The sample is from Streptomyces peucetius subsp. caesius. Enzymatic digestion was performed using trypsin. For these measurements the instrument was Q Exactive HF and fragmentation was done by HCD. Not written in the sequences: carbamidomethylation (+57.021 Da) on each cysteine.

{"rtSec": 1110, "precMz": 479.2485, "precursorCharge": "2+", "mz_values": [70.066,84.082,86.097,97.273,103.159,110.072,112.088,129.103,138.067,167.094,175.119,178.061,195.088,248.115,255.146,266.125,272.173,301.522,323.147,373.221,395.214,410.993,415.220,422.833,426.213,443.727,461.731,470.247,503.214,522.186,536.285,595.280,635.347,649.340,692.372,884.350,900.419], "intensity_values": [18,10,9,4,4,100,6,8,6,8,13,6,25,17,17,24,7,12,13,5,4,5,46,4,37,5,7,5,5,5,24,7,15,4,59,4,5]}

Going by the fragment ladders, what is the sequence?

Precursor m/z 479.2485, charge 2+, neutral mass 956.482 Da.

Starting from water plus a proton (19.018), the y series reads from the C-terminus:
y1 175.119: +156.101 = R
y2 272.173: +97.054 = P
y3 373.221: +101.048 = T
y4 536.285: +163.064 = Y
y5 635.347: +99.062 = V
y6 692.372: +57.025 = G
From the final y ion to the whole peptide (MH+): 265.12 = a gap that may be H + Q (this step gives no order)

b ladder as read from the N-terminus, with a proton (1.007) as the base:
b(n) 266.125: +265.118 = a gap that may be H + Q (this step gives no order)
b(n) 323.147: +57.022 = G

Putting the steps together: {265.118}GVYTPR. This is not a full sequence.

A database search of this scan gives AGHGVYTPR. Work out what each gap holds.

- AGH: calculated 265.117, observed 265.118
The peptide's calculated mass is 956.483 Da.

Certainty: almost certain
Identified fragments: immonium P = 70.066, immonium H = 110.072, immonium R-NH3 = 112.088, internal-GH-CO = 167.094, y1 = 175.119, internal-GH = 195.088, b3-H2O = 248.115, y2-NH3 = 255.146, b3 = 266.125, y2 = 272.173, b4 = 323.147, y3 = 373.221, y7++ = 415.220, y8++ = 443.727, precursor-H2O++ = 470.247, y4 = 536.285, y5 = 635.347, y6 = 692.372